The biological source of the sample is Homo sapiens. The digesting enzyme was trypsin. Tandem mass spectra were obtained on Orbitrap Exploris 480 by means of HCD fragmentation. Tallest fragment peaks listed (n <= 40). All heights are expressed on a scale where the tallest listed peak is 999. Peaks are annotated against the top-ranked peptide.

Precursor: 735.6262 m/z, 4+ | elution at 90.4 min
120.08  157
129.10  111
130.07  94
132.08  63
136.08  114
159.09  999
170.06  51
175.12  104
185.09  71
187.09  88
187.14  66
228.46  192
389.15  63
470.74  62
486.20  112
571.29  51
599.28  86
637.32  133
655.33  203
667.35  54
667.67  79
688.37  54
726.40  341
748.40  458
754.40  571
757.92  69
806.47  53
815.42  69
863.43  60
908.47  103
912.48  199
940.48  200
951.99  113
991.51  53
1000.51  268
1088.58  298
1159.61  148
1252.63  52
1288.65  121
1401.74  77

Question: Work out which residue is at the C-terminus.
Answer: R (arginine).

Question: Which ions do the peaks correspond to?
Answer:
W immonium	159.09
b7	754.40
y6	748.40
a7	726.40
y9	1088.58
y17 2+	1000.51
b6	655.33
b8	940.48
a8	912.48
F immonium	120.08
y10	1159.61
b6-H2O	637.32
y11	1288.65
y16 2+	951.99
internal PSWD	486.20
y1	175.12
y15 2+	908.47
internal PSWDL	599.28
y12	1401.74
internal PS	185.09
y13 2+	757.92
y14 2+	815.42
internal SWD	389.15
b8 2+	470.74
y7	863.43
y17 3+	667.35
y8	991.51

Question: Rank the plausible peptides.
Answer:
  RWPGASVWPSWDLLEAPKDPFSIER: 0.99

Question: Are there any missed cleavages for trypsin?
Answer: Total missed: 2 (after R1 and K18).